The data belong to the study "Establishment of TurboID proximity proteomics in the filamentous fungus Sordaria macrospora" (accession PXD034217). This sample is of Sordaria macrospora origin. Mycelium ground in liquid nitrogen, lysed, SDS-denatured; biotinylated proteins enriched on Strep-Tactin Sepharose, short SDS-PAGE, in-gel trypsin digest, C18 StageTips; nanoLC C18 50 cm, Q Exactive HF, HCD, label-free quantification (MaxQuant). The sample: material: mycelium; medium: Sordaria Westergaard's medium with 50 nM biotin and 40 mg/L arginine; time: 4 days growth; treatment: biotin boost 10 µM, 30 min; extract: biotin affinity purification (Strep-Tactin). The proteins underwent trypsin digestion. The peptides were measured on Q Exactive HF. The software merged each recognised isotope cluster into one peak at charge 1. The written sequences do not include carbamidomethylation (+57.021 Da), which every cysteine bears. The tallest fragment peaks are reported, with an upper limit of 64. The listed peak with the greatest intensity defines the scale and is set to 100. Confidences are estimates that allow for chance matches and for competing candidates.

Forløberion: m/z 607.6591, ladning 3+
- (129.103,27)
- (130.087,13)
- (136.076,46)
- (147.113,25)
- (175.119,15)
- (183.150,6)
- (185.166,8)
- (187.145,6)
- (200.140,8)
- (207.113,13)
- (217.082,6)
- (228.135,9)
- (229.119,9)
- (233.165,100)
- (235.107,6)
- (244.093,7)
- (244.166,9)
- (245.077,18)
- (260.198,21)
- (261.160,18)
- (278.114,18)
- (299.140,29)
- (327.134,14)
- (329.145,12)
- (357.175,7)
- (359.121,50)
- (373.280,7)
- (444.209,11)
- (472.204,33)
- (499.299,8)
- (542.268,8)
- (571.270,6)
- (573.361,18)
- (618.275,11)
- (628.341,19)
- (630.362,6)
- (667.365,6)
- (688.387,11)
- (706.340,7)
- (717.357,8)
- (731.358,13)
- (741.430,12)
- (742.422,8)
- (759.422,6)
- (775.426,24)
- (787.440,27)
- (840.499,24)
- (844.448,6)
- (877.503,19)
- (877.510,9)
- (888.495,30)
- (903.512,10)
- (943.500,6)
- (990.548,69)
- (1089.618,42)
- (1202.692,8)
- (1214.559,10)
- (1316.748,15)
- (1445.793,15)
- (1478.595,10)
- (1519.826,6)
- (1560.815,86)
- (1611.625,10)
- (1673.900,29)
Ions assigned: y1-H2O+ = 129.103; y1-NH3+ = 130.087; y1+ = 147.113; y3++ = 187.145; int NL-CO = 200.140; int DE-CO = 217.082; int NL = 228.135; int LD = 229.119; a2+ = 233.165; int EN = 244.093; int DE = 245.077; y2+ = 260.198; b2+ = 261.160; int ENL = 357.175; int DEN = 359.121; y3+ = 373.280; int LDEN = 472.204; y5+ = 573.361; y6+ = 688.387; y7+ = 775.426; y8+ = 903.512; y9+ = 990.548; y10+ = 1089.618; y11+ = 1202.692; y12+ = 1316.748; y13+ = 1445.793; y14+ = 1560.815; y15+ = 1673.900
What it could be:
#1 FLDENLVSKSDAELLK (confidence 0.99)
Mods: none
Explained intensity: 60%
Backbone bonds with an ion: 14 of 15
Observed mass: 1819.955 Da
Residues whose order the peaks leave open: A12-E13